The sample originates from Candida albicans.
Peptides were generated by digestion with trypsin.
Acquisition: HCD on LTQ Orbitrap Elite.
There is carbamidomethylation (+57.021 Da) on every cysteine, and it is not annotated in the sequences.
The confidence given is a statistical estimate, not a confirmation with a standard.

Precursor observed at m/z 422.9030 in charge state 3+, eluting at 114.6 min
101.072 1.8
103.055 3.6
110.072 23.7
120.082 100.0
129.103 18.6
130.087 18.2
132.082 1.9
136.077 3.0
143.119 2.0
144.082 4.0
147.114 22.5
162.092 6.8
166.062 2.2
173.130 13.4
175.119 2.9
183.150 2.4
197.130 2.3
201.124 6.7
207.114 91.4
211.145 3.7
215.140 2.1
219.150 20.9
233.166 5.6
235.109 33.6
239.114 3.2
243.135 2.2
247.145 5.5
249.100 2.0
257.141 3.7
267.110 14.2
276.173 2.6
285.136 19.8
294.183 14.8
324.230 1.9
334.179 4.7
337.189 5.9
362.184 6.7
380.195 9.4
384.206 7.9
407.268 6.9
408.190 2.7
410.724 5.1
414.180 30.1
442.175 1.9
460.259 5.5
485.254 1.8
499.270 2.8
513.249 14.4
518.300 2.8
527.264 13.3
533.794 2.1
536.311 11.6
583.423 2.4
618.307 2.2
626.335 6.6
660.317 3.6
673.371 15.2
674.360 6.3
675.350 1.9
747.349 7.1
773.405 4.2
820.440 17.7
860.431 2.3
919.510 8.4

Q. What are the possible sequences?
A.
* ISFVFHEIFK (confidence 0.99)

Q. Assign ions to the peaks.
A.
147.114	y1
294.183	y2
407.268	y3
536.311	y4
673.371	y5
337.189	y5++
820.440	y6
410.724	y6++
919.510	y7
460.259	y7++
533.794	y8++
201.124	b2
860.431	b7
129.103	y1-H2O
130.087	y1-NH3
276.173	y2-H2O
518.300	y4-H2O
173.130	a2
207.114	SF-CO internal
215.140	EI-CO internal
219.150	FV-CO internal
235.109	SF internal
239.114	HE-CO internal
243.135	EI internal
247.145	FV internal
249.100	HE-H2O internal
257.141	FH-CO internal
267.110	HE internal
285.136	FH internal
334.179	SFV internal
362.184	HEI-H2O internal
380.195	HEI internal
384.206	VFH internal
414.180	FHE internal
513.249	VFHE internal
527.264	FHEI internal
110.072	H immonium
120.082	F immonium

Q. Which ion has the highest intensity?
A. The peak at m/z 120.082 comes from F immonium, that is, the immonium ion of phenylalanine.